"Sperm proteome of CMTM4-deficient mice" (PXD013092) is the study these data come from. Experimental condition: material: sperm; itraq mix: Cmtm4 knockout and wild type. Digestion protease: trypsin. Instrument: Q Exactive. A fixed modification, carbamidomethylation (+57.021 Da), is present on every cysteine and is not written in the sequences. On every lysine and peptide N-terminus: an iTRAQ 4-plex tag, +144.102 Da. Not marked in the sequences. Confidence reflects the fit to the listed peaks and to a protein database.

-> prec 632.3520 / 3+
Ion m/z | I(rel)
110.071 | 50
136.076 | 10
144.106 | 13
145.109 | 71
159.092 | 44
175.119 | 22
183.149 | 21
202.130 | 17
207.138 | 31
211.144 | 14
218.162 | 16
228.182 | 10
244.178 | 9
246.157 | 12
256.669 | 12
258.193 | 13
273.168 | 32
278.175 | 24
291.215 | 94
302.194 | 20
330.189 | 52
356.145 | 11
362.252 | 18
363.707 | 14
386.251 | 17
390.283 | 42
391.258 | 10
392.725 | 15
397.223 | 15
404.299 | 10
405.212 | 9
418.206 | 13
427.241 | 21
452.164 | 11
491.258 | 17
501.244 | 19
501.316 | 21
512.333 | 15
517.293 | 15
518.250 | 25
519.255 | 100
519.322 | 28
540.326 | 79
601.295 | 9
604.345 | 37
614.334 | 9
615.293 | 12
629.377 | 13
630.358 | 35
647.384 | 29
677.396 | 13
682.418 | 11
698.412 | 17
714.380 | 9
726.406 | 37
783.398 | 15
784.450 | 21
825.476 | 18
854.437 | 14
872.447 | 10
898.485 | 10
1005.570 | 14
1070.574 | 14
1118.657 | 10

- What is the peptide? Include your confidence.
  GQPIWVTANHQEVK (0.99)

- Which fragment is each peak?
  291.215,y1
540.326,b4
145.109,cleaved tag
330.189,b2
110.071,Imm-H
159.092,Imm-W
390.283,y2
726.406,b5
630.358,y4-NH3
647.384,y4
519.322,y3
501.316,y3-H2O
784.450,y5
183.149,internal-PI-CO
427.241,b3
302.194,a2
825.476,b6
698.412,a5
202.130,b1
392.725,y5^2+
397.223,internal-PIW
512.333,a4
1070.574,y8
211.144,internal-PI
629.377,y4-H2O
898.485,y6

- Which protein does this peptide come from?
  Ectonucleotide pyrophosphatase/phosphodiesterase family member 1 (Enpp1, P06802), residues 285 to 298.